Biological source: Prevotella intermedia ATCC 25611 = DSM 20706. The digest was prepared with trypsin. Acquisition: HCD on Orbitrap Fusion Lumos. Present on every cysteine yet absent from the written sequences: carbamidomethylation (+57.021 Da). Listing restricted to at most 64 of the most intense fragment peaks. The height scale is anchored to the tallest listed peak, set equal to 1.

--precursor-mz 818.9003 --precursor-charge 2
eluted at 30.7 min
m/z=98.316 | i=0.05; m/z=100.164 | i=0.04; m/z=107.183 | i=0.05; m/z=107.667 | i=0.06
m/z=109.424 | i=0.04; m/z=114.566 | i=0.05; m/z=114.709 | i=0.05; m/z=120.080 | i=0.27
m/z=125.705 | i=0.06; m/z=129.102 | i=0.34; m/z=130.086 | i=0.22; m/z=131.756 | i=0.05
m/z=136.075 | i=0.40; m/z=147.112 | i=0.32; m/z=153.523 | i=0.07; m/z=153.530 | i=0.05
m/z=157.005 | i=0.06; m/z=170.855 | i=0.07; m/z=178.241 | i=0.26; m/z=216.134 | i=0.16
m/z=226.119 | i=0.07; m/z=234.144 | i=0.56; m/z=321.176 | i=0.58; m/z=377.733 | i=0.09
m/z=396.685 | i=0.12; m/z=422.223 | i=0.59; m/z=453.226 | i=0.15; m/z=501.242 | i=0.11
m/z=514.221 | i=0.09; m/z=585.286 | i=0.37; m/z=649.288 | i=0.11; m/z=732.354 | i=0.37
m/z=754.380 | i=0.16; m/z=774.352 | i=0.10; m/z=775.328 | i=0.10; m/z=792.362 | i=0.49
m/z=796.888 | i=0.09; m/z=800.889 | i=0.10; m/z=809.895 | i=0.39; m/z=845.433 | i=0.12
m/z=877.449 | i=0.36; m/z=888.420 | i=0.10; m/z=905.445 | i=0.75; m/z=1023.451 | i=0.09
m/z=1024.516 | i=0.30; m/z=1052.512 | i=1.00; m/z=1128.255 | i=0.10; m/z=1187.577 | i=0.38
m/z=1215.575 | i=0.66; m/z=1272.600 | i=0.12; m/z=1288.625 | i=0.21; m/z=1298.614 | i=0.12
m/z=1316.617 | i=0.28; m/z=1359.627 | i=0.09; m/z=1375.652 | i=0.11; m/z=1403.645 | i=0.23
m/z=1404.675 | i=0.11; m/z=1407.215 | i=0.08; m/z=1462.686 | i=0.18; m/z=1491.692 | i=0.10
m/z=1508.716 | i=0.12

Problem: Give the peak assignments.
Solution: 147.11 y_1 | 234.14 y_2 | 321.18 y_3 | 422.22 y_4 | 585.29 y_5 | 732.35 y_6 | 845.43 y_7 | 754.38 y_12++ | 501.24 b_4 | 792.36 b_6 | 396.69 b_6++ | 905.45 b_7 | 453.23 b_7++ | 1052.51 b_8 | 1215.58 b_9 | 1316.62 b_10 | 1403.65 b_11 | 129.10 y_1-H2O | 130.09 y_1-NH3 | 216.13 y_2-H2O | 774.35 b_6-H2O | 775.33 b_6-NH3 | 888.42 b_7-NH3 | 1298.61 b_10-H2O | 877.45 a_7 | 1024.52 a_8 | 1187.58 a_9 | 1288.63 a_10 | 1375.65 a_11 | 809.90 prec-H2O++ | 120.08 imm F | 136.08 imm Y

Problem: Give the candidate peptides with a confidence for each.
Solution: ETNRYQIFYTSSK
Conf.: very strong, 99%

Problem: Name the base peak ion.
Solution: The peak at m/z 1052.512 is the ion b_8, which here means the first 8 residues (ETNRYQIF), charge 1+.

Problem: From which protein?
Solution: DUF4595 domain-containing protein (CTI18_00550, A0A2G8I8W0), residues 183 to 195; the same sequence is also encoded elsewhere (other genes: 8).

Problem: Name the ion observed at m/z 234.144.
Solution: The peak at m/z 234.144 comes from y_2, that is, the last 2 residues (SK), charge 1+.